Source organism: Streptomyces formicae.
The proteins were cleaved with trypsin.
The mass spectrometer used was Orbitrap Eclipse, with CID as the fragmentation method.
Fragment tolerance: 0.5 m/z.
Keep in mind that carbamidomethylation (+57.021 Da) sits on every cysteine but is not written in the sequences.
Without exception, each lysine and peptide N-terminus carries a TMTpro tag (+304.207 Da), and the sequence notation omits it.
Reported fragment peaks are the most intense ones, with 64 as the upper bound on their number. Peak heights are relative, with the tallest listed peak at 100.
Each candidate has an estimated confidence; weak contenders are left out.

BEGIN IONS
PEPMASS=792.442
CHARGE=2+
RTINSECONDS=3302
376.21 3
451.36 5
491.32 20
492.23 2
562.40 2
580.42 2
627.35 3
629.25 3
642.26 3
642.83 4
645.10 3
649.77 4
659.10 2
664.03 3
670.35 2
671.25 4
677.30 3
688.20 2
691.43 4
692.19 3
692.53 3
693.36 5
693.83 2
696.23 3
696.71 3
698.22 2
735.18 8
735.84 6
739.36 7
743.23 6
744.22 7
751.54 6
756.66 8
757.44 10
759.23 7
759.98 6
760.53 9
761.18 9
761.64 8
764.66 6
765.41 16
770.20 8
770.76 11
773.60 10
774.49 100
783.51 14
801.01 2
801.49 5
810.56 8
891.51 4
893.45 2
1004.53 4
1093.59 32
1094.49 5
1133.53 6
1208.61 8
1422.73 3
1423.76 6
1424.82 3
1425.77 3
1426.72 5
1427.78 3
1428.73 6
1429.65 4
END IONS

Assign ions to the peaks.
[(451.36, "y1"), (580.42, "y2"), (693.36, "y3"), (893.45, "y5"), (1093.59, "y7"), (1208.61, "y8"), (376.21, "b1"), (491.32, "b2"), (691.43, "b4"), (891.51, "b6"), (1133.53, "b8"), (783.51, "prec-18(2+)"), (492.23, "b2 iso1"), (1094.49, "y7 iso1")]

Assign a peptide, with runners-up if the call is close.
ADAEAEIEK (confidence 99%)

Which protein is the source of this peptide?
Inorganic pyrophosphatase (ppa, A0A291QDA3), residues 144 to 152.